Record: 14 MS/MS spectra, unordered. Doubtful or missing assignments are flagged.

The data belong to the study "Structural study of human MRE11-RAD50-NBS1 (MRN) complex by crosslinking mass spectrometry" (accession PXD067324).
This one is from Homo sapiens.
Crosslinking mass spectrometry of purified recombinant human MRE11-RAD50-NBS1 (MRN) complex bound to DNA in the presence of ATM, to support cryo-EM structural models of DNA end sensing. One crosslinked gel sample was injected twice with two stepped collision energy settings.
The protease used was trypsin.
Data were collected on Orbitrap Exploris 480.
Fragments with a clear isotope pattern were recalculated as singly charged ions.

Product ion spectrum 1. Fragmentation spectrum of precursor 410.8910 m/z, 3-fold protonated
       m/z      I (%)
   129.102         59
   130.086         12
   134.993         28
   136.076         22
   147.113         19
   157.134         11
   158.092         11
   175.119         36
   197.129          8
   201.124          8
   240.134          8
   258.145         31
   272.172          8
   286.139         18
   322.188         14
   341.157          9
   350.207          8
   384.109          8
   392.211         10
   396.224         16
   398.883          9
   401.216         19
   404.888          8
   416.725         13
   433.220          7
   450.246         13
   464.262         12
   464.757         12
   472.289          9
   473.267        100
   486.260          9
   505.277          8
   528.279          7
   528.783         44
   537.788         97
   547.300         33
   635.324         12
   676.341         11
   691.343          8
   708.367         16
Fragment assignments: 175.12 is y1 +R; 322.19 is y2 +F; 450.25 is y3 +Q; 547.30 is y4 +P; 676.34 is y5 +E; 416.73 is y6++ +R; 473.27 is y7++ +L; 537.79 is y8++ +E; 286.14 is b2 +K[Formyl]E; 528.78 is b8++; 158.09 is y1-NH3; 433.22 is y3-NH3; 464.26 is y7-H2O++; 464.76 is y7-NH3++; 129.10 is a1; 258.15 is a2; 404.89 is precursor-H2O+++; 528.28 is int. ELRE
Putative peptide: K[Formyl]ELREPQFR
Match confidence: likely, 75%
Next best: [Formyl]-KELREPQFR [long shot, 15%]
Same sequence; the site is what is uncertain.
Protein's organism: Homo sapiens

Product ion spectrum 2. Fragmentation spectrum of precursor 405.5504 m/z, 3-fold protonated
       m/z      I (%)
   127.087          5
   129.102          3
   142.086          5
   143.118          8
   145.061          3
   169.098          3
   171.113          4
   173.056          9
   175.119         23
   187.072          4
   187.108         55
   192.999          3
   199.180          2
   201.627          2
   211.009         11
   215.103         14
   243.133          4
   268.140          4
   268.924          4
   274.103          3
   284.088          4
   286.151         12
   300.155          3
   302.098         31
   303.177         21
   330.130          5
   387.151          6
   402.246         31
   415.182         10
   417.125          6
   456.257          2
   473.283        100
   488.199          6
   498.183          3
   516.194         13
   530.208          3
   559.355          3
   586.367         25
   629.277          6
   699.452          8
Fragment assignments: 175.12 is y1 +R; 303.18 is y2 +Q; 402.25 is y3 +V; 201.63 is y3++; 473.28 is y4 +A; 586.37 is y5 +I; 699.45 is y6 +L; 215.10 is b2 +DV; 330.13 is b3 +N[Deamidated]; 387.15 is b4 +G; 516.19 is b5 +E; 629.28 is b6 +L; 286.15 is y2-NH3; 456.26 is y4-NH3; 498.18 is b5-H2O; 187.11 is a2; 488.20 is a5; 143.12 is int. AV-CO; 145.06 is int. N[Deamidated]G-CO; 171.11 is int. AV; 173.06 is int. N[Deamidated]G; 187.07 is int. GE; 243.13 is int. EL; 284.09 is int. N[Deamidated]GE-H2O; 300.16 is int. GEL; 302.10 is int. N[Deamidated]GE; 415.18 is int. N[Deamidated]GEL
Putative peptide: DVN[Deamidated]GELIAVQR
Match confidence: near certain, 99%
Chemical formula: C51H87N15O19
Precursor error: -0.7 ppm
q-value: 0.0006
Protein's organism: Homo sapiens

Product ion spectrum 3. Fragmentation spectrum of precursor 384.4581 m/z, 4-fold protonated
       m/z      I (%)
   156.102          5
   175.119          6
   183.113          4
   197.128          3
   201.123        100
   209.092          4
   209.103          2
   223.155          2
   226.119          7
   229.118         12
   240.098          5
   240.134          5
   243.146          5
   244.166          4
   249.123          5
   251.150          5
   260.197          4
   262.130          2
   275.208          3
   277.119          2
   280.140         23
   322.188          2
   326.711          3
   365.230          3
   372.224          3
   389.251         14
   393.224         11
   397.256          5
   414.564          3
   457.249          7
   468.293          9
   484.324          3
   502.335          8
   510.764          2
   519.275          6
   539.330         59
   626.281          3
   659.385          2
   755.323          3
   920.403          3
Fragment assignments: 275.21 is y2 +KK; 389.25 is y3 +N; 502.34 is y4 +I; 277.12 is b2 +FQ[Deamidated]; 920.40 is b7; 372.22 is y3-NH3; 484.32 is y4-H2O; 249.12 is a2
Putative peptide: FQ[Deamidated]QEKEELINKK
Match confidence: very likely, 85%
Chemical formula: C68H111N17O23
Precursor error: -0.4 ppm
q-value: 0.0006
Protein's organism: Homo sapiens

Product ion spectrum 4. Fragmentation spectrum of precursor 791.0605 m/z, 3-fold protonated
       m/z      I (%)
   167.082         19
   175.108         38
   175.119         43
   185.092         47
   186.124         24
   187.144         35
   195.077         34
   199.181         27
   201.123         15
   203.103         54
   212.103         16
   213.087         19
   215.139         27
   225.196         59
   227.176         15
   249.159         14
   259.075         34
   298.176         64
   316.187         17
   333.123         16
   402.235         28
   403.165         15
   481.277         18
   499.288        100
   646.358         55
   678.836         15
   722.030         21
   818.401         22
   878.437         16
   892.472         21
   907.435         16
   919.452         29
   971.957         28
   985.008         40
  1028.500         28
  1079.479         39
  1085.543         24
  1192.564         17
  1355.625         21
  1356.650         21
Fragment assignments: 402.24 is y4; 499.29 is y5 +P; 646.36 is y6 +F; 818.40 is y8 +GD; 919.45 is y9 +T; 1079.48 is y10 +C[Carbamidomethyl]; 1192.56 is y11 +I; 1355.63 is y12 +Y; 907.44 is y15++ +C[Carbamidomethyl]LK[Carbamidomethyl]; 971.96 is y16++ +E; 1028.50 is y17++ +I; 203.10 is b2 +TT; 316.19 is b3 +I; 481.28 is y5-H2O; 185.09 is b2-H2O; 298.18 is b3-H2O; 175.11 is a2; 187.14 is int. TI-CO; 199.18 is int. II-CO; 215.14 is int. TI; 227.18 is int. II; 403.17 is int. IEC[Carbamidomethyl]
Putative peptide: TTIIEC[Carbamidomethyl]LK[Carbamidomethyl]YIC[Carbamidomethyl]TGDFPPGTK
Match confidence: likely, 70%

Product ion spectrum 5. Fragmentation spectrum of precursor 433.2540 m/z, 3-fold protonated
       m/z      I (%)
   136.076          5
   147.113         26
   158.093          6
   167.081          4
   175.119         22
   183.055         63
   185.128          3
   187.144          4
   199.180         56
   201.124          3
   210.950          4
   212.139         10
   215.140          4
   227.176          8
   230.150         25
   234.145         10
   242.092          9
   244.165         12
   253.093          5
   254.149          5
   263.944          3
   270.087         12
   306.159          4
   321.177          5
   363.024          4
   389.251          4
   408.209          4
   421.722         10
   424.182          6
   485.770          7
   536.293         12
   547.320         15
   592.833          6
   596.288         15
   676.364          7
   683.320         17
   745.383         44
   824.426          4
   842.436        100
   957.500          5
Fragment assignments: 175.12 is y1 +R; 389.25 is y3 +TL; 547.32 is y5 +GT; 676.36 is y6 +E; 745.38 is y7 +S[Dehydrated]; 842.44 is y8 +P; 421.72 is y8++; 485.77 is y9++ +K; 536.29 is y10++ +T; 592.83 is y11++ +I; 227.18 is b2 +LI; 158.09 is y1-NH3; 824.43 is y8-H2O; 199.18 is a2; 167.08 is int. PS[Dehydrated]; 187.14 is int. IT-CO; 212.14 is int. TK-H2O; 215.14 is int. IT; 230.15 is int. TK
Putative peptide: LITKPS[Dehydrated]EGTTLR
Match confidence: very likely, 85%
Chemical formula: C57H100N16O18
Precursor error: +0.0 ppm
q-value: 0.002
Protein's organism: Homo sapiens

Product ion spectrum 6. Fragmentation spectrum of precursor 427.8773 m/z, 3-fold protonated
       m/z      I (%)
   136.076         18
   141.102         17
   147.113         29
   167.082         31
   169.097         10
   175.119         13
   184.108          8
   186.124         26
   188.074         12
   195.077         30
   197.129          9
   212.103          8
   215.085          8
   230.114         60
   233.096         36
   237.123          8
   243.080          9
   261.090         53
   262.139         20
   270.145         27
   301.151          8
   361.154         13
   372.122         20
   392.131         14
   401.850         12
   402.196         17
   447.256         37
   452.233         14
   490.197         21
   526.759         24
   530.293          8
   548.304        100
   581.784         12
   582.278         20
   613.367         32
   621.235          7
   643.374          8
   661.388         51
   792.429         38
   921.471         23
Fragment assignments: 147.11 is y1 +K; 262.14 is y2 +D; 447.26 is y3 +K[Carbamidomethyl]; 548.30 is y4 +T; 661.39 is y5 +L; 792.43 is y6 +M; 921.47 is y7 +E; 526.76 is y8++ +M; 230.11 is b2 +TQ; 361.15 is b3 +M; 490.20 is b4 +E; 621.24 is b5 +M; 530.29 is y4-H2O; 643.37 is y5-H2O; 452.23 is y7-H2O++; 581.78 is y9-H2O++; 582.28 is y9-NH3++; 212.10 is b2-H2O; 233.10 is int. ME-CO; 243.08 is int. ME-H2O; 261.09 is int. ME; 301.15 is int. K[Carbamidomethyl]D; 392.13 is int. MEM; 402.20 is int. TK[Carbamidomethyl]D
Putative peptide: TQMEMLTK[Carbamidomethyl]DK
Match confidence: likely, 70%

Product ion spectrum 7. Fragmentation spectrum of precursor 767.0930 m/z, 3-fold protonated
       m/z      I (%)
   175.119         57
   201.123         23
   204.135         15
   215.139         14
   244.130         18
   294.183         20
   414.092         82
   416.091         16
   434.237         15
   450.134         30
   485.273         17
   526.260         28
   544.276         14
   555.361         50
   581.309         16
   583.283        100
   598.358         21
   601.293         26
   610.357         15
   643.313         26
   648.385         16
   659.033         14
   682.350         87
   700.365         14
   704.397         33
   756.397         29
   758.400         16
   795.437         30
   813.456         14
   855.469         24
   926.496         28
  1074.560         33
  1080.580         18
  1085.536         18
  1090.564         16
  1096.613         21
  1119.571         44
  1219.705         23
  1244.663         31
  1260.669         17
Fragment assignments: 204.14 is y2 +GK; 526.26 is y6; 583.28 is y7 +G; 682.35 is y8 +V; 795.44 is y9 +L; 1219.71 is y13; 610.36 is y13++; 244.13 is b2 +DK; 485.27 is b4 +QI; 598.36 is b5 +I; 1080.58 is b9
Putative peptide: DKQIITFFSPLTILVGPN[Ammonia-loss]GAGK
Match confidence: long shot, 35%

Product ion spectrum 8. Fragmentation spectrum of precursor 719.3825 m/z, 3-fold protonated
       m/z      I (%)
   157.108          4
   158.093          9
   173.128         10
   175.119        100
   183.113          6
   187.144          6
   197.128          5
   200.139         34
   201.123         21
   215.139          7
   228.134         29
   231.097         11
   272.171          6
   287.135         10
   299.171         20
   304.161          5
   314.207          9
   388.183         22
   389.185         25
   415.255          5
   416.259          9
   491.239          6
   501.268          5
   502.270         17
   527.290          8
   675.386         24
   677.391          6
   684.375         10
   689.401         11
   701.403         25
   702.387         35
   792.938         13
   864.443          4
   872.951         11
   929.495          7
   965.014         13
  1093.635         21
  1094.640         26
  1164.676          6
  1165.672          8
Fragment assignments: 175.12 is y1 +R; 272.17 is y2 +P; 1094.64 is y10; 1165.67 is y11 +A; 792.94 is y15++; 872.95 is y16++ +C[Carbamidomethyl]; 929.50 is y17++ +L; 965.01 is y18++ +A; 228.13 is b2 +NL; 299.17 is b3 +A; 157.11 is y1-H2O; 158.09 is y1-NH3; 864.44 is y16-NH3++; 200.14 is a2; 491.24 is int. PANHA
Putative peptide: NLALC[Carbamidomethyl]PANHAPLQ[Deamidated]EAAVIPR
Match confidence: toss-up, 45%
Next best: NLALC[Carbamidomethyl]PAN[Deamidated]HAPLQEAAVIPR [long shot, 35%]
Same sequence; the site is what is uncertain.

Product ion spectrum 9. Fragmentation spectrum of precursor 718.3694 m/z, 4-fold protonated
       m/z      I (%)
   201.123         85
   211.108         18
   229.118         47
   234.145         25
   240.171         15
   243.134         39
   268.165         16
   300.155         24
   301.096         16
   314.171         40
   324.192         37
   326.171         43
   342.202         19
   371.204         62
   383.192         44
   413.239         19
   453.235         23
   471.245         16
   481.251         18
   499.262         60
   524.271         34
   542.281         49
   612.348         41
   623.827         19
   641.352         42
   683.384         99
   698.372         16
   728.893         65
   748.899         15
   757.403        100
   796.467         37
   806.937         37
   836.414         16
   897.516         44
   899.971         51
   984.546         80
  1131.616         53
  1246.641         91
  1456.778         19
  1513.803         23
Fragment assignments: nothing assigned
Putative peptide: unknown

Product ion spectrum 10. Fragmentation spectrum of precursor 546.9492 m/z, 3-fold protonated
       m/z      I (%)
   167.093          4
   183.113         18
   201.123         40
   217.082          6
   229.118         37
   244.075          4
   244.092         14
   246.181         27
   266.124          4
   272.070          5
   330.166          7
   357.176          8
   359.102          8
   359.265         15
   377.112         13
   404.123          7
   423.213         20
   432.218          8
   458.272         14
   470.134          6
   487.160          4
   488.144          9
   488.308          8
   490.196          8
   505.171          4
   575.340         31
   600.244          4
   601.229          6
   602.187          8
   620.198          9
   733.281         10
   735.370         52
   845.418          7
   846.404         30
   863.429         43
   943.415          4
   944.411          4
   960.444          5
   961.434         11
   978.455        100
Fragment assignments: nothing assigned
Putative peptide: not identified

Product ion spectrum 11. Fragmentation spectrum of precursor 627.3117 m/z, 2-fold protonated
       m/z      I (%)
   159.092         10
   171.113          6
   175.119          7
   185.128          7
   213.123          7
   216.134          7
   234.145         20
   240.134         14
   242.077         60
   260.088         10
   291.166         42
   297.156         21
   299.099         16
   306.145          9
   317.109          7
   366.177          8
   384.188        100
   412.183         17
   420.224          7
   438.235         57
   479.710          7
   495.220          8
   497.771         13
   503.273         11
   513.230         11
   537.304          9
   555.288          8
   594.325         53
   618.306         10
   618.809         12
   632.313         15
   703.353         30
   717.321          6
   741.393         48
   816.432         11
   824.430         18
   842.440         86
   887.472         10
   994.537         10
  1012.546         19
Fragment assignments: 234.15 is y2 +SK; 291.17 is y3 +G; 438.24 is y4 +F; 537.30 is y5 +V; 594.33 is y6 +G; 741.39 is y7 +F; 842.44 is y8 +T; 1012.55 is y10 +GI; 555.29 is y11++ +D[Dehydrated]; 242.08 is b3 +SGD[Dehydrated]; 299.10 is b4 +G; 412.18 is b5 +I; 513.23 is b6 +T; 717.32 is b8 +FG; 216.13 is y2-H2O; 420.22 is y4-H2O; 824.43 is y8-H2O; 994.54 is y10-H2O; 497.77 is y10-H2O++; 495.22 is b6-H2O; 384.19 is a5; 618.31 is precursor-H2O++; 171.11 is int. GI; 306.15 is int. TFG; 618.81 is precursor-H2O++ isotope
Putative peptide: SGD[Dehydrated]GITFGVFGSK
Match confidence: toss-up, 60%
Next best: S[Dehydrated]GDGITFGVFGSK [long shot, 15%]; SGDGIT[Dehydrated]FGVFGSK [long shot, 5%]
Same sequence; the site is what is uncertain.
Protein's organism: Homo sapiens

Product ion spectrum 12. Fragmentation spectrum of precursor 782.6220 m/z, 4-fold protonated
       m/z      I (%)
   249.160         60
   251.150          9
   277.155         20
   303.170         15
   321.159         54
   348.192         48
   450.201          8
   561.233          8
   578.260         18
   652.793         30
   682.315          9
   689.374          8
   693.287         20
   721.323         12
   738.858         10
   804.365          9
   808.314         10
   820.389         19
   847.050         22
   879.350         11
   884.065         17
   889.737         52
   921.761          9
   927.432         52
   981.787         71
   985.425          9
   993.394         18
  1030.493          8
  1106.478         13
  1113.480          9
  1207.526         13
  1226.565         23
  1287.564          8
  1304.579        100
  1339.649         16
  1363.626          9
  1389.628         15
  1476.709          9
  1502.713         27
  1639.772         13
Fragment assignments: 321.16 is y2 +C[Propionamide]K; 450.20 is y3 +E; 578.26 is y4 +Q; 693.29 is y5 +D; 808.31 is y6 +D; 879.35 is y7 +A; 993.39 is y8 +N; 1106.48 is y9 +L; 1207.53 is y10 +T; 1304.58 is y11 +P; 652.79 is y11++; 721.32 is y12++ +H; 804.37 is y20+++; 847.05 is y21+++ +Q; 889.74 is y22+++ +Q; 927.43 is y23+++ +L; 981.79 is y24+++ +Y; 348.19 is b3 +ALY; 1339.65 is b23++; 561.23 is y4-NH3; 1287.56 is y11-NH3; 249.16 is int. LY-CO; 251.15 is int. LH; 277.16 is int. LY
Putative peptide: ALYLQQRPEDETELHPTLNADDQEC[Propionamide]K
Match confidence: likely, 75%

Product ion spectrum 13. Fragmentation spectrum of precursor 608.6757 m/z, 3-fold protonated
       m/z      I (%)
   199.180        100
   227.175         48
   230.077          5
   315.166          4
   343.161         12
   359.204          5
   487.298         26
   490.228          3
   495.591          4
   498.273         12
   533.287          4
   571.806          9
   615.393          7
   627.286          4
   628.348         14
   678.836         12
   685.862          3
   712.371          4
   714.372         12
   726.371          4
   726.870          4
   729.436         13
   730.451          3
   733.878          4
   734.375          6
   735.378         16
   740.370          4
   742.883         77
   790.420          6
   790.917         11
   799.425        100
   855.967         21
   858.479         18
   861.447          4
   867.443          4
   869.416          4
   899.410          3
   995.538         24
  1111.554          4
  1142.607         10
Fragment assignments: 487.30 is y4; 615.39 is y5 +K; 729.44 is y6 +N; 858.48 is y7 +E; 995.54 is y8 +H; 498.27 is y8++; 1142.61 is y9 +F; 571.81 is y9++; 628.35 is y10++ +L; 685.86 is y11++ +D; 714.37 is y12++ +G; 742.88 is y13++ +G; 495.59 is y13+++; 799.43 is y14++ +L; 533.29 is y14+++; 855.97 is y15++ +L; 227.18 is b2 +IL; 733.88 is y13-H2O++; 734.38 is y13-NH3++; 790.42 is y14-H2O++; 790.92 is y14-NH3++; 199.18 is a2; 230.08 is int. GGD; 343.16 is int. LGGD
Putative peptide: ILLGGDLFHENKPSRK
Match confidence: near certain, 99%
Chemical formula: C82H134N24O23
Precursor error: -0.1 ppm
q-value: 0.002
Protein's organism: Homo sapiens

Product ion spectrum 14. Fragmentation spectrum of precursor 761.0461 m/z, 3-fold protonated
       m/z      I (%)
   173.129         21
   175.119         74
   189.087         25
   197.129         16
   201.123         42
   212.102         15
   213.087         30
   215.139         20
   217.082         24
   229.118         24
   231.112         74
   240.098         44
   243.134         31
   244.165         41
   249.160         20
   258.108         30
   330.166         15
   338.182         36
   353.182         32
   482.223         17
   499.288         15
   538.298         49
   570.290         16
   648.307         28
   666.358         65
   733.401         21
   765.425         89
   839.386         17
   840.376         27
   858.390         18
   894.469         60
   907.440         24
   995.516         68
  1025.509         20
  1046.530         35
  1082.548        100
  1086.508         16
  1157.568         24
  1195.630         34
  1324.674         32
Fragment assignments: 175.12 is y1 +R; 338.18 is y2 +Y; 538.30 is y4 +SL; 666.36 is y5 +Q; 765.43 is y6 +V; 894.47 is y7 +E; 995.52 is y8 +T; 1082.55 is y9 +S; 1195.63 is y10 +L; 1324.67 is y11 +E; 258.11 is b2 +Q[Deamidated]Q; 858.39 is b7; 240.10 is b2-H2O; 353.18 is b3-H2O; 482.22 is b4-H2O; 840.38 is b7-H2O; 173.13 is int. TV-CO; 189.09 is int. ST; 201.12 is int. TV; 215.14 is int. LE-CO; 229.12 is int. VE; 243.13 is int. LE; 330.17 is int. TVE
Putative peptide: Q[Deamidated]QLEEQTVELSTEVQSLYR
Match confidence: very likely, 85%
Next best: QQ[Deamidated]LEEQTVELSTEVQSLYR [long shot, 10%]
Same sequence; the site is what is uncertain.
Chemical formula: C97H157N25O38
Precursor error: +1.9 ppm
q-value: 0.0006
Protein's organism: Homo sapiens